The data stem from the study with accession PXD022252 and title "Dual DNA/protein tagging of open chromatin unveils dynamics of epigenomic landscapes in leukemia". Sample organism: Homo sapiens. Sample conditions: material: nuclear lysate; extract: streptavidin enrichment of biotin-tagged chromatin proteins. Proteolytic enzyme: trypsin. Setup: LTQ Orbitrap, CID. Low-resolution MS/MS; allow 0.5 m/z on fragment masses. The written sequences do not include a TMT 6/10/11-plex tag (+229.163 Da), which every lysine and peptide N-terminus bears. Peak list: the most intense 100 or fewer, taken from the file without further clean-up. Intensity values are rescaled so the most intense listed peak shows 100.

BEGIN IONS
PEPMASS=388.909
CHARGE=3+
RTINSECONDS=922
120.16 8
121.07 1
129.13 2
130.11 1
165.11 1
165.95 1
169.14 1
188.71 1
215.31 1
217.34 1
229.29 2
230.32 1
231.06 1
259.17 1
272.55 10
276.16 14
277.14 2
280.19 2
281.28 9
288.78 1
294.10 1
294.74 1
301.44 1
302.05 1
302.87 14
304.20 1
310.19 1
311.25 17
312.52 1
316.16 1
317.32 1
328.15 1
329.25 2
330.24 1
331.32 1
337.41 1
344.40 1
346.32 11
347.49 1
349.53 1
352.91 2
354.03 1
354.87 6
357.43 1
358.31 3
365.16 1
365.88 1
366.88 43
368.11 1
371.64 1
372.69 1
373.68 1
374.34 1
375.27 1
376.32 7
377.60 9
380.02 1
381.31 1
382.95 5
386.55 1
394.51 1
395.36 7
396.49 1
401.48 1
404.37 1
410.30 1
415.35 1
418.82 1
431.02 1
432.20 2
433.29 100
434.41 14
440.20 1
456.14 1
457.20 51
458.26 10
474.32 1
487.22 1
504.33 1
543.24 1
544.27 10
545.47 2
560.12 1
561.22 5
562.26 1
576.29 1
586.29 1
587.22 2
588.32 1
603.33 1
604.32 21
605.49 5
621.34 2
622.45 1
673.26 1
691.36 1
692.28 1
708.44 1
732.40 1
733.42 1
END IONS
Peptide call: GGLFQGK
Posterior probability: 98%
Other possibilities: none found
Mods: only the fixed ones | Intensity explained: 76% | Backbone bonds with an ion: 4 of 6 | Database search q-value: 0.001 | Organism: Homo sapiens | Cleavage: one end was not made by the enzyme | Residues whose order the peaks leave open: G1-L3
Interpreted peaks: 433.29 y2, 457.20 b3, 366.88 b5++, 604.32 b4, 434.41 y2 13C, 302.87 b4++, 458.26 b3 13C, 544.27 y3-NH3, 281.28 y3++, 120.16 imm(F), 395.36 b6++, 376.32 y1, 354.87 y4++, 561.22 y3, 605.49 b4 13C, 382.95 precursor-H2O+++, 229.29 b3++, 562.26 y3 13C